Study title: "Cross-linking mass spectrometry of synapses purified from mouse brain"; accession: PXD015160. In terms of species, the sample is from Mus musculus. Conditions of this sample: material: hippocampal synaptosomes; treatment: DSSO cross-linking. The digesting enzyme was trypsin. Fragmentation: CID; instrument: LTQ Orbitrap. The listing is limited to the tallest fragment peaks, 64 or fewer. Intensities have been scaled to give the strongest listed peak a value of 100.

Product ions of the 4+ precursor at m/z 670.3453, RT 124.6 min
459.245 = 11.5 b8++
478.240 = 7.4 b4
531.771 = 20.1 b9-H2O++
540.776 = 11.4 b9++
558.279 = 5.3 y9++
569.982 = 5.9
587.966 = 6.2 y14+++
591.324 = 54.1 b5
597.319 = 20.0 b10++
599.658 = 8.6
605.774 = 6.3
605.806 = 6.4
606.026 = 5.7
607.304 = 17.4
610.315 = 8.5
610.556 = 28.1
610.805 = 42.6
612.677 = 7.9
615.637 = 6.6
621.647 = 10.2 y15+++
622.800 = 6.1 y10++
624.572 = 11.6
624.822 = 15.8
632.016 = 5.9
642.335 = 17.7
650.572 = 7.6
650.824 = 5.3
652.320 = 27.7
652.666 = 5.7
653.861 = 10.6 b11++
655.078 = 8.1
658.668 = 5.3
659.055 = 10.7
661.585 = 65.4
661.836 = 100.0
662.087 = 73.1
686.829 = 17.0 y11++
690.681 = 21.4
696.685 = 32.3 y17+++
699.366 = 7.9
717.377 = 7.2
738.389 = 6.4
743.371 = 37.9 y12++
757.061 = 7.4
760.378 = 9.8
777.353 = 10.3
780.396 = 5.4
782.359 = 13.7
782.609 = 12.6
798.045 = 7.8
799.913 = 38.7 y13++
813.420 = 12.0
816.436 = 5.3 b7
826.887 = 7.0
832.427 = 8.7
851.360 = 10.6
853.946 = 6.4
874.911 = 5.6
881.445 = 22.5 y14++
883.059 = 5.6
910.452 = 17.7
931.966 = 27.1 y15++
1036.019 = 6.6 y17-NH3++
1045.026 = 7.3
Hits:
#1 RGTYLPQTYIIQEEM[Oxidation]VVTEHVR (90%)
Modifications: oxidation on M15 | Molecular formula: C118H188N32O37S | Theoretical neutral mass: 2677.3534 Da | Precursor mass error: -0.5 ppm | Explained intensity: 34% | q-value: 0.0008 | From protein: Integral membrane protein 2C (Itm2c, Q91VK4) | Location: 190-211 | Measured neutral mass: 2677.352 Da